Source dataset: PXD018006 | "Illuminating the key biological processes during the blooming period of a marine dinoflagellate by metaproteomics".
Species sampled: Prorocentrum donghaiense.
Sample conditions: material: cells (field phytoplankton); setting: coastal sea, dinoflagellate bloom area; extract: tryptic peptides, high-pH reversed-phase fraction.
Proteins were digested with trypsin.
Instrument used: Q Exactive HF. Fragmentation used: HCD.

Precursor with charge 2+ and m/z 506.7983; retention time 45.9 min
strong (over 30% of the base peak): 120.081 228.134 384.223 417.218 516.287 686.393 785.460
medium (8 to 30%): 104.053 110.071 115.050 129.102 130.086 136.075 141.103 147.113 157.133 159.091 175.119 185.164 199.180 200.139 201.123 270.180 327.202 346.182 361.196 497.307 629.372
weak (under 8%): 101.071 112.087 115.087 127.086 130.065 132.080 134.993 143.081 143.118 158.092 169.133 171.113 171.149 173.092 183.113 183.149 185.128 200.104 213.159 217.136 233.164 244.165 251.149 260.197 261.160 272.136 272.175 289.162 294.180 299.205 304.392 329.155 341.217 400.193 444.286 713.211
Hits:
* [Carbamyl]-AIVGIVAGGGR [highly likely, 90%]
Modifications: carbamylation on the N-terminus | Elemental formula: C43H77N15O13 | Calculated monoisotopic mass: 1011.5825 Da | Matched intensity: 67% | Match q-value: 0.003 | Neutral mass: 1011.582 Da
Interpreted peaks:
- 175.119: y1
- 289.162: y3
- 346.182: y4
- 417.218: y5
- 516.287: y6
- 629.372: y7
- 686.393: y8
- 785.460: y9
- 115.050: b1
- 228.134: b2
- 327.202: b3
- 384.223: b4
- 497.307: b5
- 158.092: y1-NH3
- 272.136: y3-NH3
- 329.155: y4-NH3
- 400.193: y5-NH3
- 200.139: a2
- 299.205: a3
- 143.118: internal GI-CO
- 171.113: internal GI
- 185.164: internal IV-CO
- 213.159: internal IV
- 270.180: internal IVG
- 341.217: internal GIVA
- 112.087: Imm-R-NH3